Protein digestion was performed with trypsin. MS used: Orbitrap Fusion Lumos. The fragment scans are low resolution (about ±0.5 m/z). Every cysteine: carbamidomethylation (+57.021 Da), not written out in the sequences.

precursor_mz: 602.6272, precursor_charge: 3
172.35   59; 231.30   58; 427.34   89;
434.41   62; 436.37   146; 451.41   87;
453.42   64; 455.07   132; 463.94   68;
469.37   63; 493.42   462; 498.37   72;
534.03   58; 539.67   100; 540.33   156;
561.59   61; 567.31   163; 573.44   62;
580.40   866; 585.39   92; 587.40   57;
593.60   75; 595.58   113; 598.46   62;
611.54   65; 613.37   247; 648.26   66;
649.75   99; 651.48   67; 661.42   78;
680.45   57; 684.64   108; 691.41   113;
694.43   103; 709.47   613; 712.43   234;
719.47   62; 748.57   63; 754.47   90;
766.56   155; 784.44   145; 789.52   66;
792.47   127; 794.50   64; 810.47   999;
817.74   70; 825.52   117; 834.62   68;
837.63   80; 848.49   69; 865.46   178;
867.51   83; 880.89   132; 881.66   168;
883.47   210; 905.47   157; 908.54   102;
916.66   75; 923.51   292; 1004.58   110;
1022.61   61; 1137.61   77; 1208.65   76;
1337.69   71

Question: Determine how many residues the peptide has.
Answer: Its length is 18 residues.

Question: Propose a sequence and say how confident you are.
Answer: GNPTVEADVLTESGGFGR
Confidence in the match: 99%

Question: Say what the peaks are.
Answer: {"y4": 436.37, "b5-H2O": 451.41, "y9-H2O^2": 453.42, "b5": 469.37, "y5": 493.42, "b11-H2O^2": 540.33, "y6": 580.40, "b6": 598.46, "b7-H2O": 651.48, "y7-H2O": 691.41, "y7": 709.47, "b8": 784.44, "y8-H2O": 792.47, "y8": 810.47, "b9-H2O": 865.46, "b9": 883.47, "y9": 923.51, "y10-H2O": 1004.58, "y10": 1022.61, "y11": 1137.61, "y13": 1337.69}

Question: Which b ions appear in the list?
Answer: b5, b6, b8 and b9.

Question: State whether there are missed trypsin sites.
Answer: Missed sites: 0.

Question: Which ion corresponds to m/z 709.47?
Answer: Identity of m/z 709.47: y7 - the last 7 residues (ESGGFGR), charge 1+.